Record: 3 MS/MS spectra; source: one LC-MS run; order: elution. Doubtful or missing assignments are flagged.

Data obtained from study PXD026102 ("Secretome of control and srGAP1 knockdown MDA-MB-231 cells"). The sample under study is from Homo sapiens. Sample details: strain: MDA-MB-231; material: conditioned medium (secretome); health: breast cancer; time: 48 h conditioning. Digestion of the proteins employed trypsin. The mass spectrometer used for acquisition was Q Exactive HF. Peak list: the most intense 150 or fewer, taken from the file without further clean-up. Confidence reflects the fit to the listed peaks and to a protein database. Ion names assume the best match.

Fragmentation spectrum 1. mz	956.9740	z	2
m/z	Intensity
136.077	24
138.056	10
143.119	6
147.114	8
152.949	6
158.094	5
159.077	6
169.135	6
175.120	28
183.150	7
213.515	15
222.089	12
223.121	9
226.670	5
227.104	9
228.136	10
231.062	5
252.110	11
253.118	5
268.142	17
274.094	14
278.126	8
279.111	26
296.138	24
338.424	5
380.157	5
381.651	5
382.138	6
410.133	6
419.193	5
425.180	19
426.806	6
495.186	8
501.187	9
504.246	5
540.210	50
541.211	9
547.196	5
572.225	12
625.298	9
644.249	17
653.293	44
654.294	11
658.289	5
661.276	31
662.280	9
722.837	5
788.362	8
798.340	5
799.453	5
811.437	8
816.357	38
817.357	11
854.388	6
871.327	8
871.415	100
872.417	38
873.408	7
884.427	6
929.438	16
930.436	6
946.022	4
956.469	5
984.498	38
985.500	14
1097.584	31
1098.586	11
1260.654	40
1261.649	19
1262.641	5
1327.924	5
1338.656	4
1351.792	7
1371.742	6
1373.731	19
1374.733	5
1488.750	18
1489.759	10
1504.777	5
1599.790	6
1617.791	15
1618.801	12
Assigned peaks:
175.120	y1 +R
661.276	y5
871.415	y7 +PI
984.498	y8 +I
1097.584	y9 +I
1260.654	y10 +Y
1373.731	y11 +L
1488.750	y12 +D
1617.791	y13 +E
159.077	b1 +(+57.02)-T
296.138	b2 +H
425.180	b3 +E
540.210	b4 +D
653.293	b5 +L
816.357	b6 +Y
929.438	b7 +I
158.094	y1-NH3
547.196	y4-NH3
644.249	y5-NH3
854.388	y7-NH3
1599.790	y13-H2O
278.126	b2-H2O
798.340	b6-H2O
268.142	a2
625.298	a5
788.362	a6
382.138	HED internal
136.077	Y immonium
541.211	b4 isotope
654.294	b5 isotope
662.280	y5 isotope
817.357	b6 isotope
872.417	y7 isotope
930.436	b7 isotope
985.500	y8 isotope
1098.586	y9 isotope
1261.649	y10 isotope
1374.733	y11 isotope
1489.759	y12 isotope
1618.801	y13 isotope
ID: (+57.02)-THEDLYIIPIPNC(+57.02)DR (85%)
Modified residues: carbamidomethylation on the N-terminus and carbamidomethylation on C13
Intensity explained: 71%

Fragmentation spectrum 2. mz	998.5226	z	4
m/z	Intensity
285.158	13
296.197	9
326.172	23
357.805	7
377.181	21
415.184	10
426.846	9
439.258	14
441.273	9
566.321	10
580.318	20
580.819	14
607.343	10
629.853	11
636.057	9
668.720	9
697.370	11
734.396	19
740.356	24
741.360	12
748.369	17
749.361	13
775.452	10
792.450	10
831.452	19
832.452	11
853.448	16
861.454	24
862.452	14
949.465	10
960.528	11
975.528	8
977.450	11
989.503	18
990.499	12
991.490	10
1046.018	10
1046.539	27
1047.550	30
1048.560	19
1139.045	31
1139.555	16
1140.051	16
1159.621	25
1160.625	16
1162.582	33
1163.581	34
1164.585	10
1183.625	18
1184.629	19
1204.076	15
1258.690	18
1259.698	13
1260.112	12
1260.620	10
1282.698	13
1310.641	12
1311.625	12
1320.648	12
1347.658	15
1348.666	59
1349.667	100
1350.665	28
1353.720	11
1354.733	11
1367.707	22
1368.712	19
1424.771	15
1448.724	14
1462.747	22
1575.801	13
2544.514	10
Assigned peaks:
377.181	y3 +N(+0.98)SR
740.356	y6 +SYL
853.448	y7 +I
1320.648	y11
1448.724	y12 +K
1046.018	y18^2
1139.045	y20^2 +GE
1260.112	y22^2 +LE
1310.641	y23^2 +T
285.158	b3 +GVQ
734.396	b7
831.452	b8 +P
1046.539	b10 +SQ
1159.621	b11 +L
580.318	b11^2
1258.690	b12 +V
629.853	b12^2
1354.733	b13-NH3
415.184	GEDL internal
580.819	b11^2 isotope
741.360	y6 isotope
832.452	b8 isotope
1047.550	b10 isotope
1048.560	b10 2nd isotope
1139.555	y20^2 isotope
1140.051	y20^2 2nd isotope
1160.625	b11 isotope
1259.698	b12 isotope
1260.620	y22^2 isotope
ID: GVQIQAHPSQLVLTLEGEDLGELDKAMQHISYLN(+0.98)SR (85%)
Modified residues: deamidation on N34
Intensity explained: 39%

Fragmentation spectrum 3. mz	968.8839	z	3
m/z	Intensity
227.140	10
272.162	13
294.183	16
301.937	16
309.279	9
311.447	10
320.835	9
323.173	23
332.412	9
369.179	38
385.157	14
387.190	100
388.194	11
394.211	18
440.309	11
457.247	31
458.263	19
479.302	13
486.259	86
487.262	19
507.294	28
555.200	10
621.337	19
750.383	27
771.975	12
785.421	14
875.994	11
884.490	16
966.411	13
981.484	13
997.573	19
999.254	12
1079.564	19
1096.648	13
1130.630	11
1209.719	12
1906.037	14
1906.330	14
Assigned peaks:
294.183	y2 +FK
457.247	y3 +Y
785.421	y6 +NTI
884.490	y7 +V
997.573	y8 +L
1096.648	y9 +V
1209.719	y10 +L
272.162	b2 +(+57.02)-IT
387.190	b3 +D
486.259	b4 +V
369.179	b3-H2O
458.263	a4
323.173	PPQ internal
394.211	PPQA internal
507.294	PPQAI internal
621.337	PPQAIN internal
388.194	b3 isotope
487.262	b4 isotope
ID: (+57.02)-ITDVIPPQAINEFTVLVLVNTIYFK (40%)